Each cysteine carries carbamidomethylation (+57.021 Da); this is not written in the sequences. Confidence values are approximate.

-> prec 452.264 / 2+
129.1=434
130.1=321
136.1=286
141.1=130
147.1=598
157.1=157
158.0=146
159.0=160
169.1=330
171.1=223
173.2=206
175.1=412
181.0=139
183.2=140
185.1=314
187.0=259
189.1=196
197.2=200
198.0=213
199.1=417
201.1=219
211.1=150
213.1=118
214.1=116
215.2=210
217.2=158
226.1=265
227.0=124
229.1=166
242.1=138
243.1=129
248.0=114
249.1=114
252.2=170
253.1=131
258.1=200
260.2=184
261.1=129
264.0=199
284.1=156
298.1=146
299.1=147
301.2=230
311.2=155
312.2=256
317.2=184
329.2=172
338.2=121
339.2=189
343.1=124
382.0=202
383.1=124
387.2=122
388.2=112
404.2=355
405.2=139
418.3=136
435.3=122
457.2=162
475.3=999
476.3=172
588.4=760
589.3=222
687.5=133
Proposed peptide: ESVIASK(+42.01)K
P(correct): 98%
Also possible: none in contention
PTMs: acetylation on K7
Intensity explained: 34%
Backbone bonds with an ion: 6 of 7
Order not fixed by the main ion series: E1-S2
Interpreted peaks: 129.1 is y(1)-H2O, 147.1 is y(1), 189.1 is a(2), 199.1 is b(2)-H2O, 217.2 is b(2), 298.1 is b(3)-H2O, 317.2 is y(2), 404.2 is y(3), 475.3 is y(4), 476.3 is y(4)+i, 588.4 is y(5), 589.3 is y(5)+i, 687.5 is y(6)

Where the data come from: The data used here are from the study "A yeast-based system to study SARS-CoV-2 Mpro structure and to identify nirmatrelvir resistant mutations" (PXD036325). The study's record names Saccharomyces cerevisiae and Caenorhabditis elegans. Yeast (BY4741 pdr5Δ) induced in SC-Ura with 2% galactose for 6 h; protein extraction, in-solution tryptic digestion, desalting; 600 ng peptides analysed by nanoLC C18 ESI-MS/MS on an Orbitrap Fusion Lumos in positive mode; label-free quantification. Recorded for this sample: strain: BY4741 pdr5 deletion; material: whole-cell lysate; medium: SC-Ura with 2% galactose; time: 6 h galactose induction. Spectra from Orbitrap Fusion Lumos. Fragments were measured at unit resolution, so match them within 0.5 m/z.